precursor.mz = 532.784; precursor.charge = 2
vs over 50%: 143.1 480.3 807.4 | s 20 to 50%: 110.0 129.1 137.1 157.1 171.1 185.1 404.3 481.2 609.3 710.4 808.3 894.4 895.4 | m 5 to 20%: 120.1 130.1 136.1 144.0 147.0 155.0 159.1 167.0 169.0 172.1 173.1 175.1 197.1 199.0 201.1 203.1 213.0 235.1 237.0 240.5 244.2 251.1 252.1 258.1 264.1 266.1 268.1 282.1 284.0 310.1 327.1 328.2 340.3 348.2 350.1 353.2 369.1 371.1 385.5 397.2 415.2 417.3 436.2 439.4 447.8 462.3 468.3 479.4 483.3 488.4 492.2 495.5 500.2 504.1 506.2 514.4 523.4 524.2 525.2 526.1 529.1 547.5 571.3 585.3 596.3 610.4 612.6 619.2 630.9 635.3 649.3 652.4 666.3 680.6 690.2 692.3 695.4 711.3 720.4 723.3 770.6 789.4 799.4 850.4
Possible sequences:
1. AVSPTEPTPR[Label:13C(6)15N(4)] | 99%
Mods: a heavy SILAC label on R10
Elemental formula: C39[13C]6H75N9[15N]4O16
Bonds covered: 7 of 9
From protein: GATOR2 complex protein WDR59 (WDR59, Q6PJI9)
Residues: 562-571
Organism: Homo sapiens
Assignments: 143.1 -> a2, 167.0 -> y1-H2O, 171.1 -> b2, 185.1 -> y1, 258.1 -> b3, 264.1 -> y2-H2O, 282.1 -> y2, 327.1 -> a4, 404.3 -> y7 2+, 447.8 -> y8 2+, 462.3 -> y4-H2O, 480.3 -> y4, 481.2 -> y4 isotope, 585.3 -> b6, 609.3 -> y5, 610.4 -> y5 isotope, 692.3 -> y6-H2O, 710.4 -> y6, 711.3 -> y6 isotope, 789.4 -> y7-H2O, 807.4 -> y7, 808.3 -> y7 isotope, 894.4 -> y8, 895.4 -> y8 isotope

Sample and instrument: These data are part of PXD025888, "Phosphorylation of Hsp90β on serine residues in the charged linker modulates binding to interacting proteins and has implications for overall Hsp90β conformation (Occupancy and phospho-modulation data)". Biological source: Homo sapiens. Spectrometer: Orbitrap Fusion. Fragment masses are of low resolution, good to about 0.5 m/z.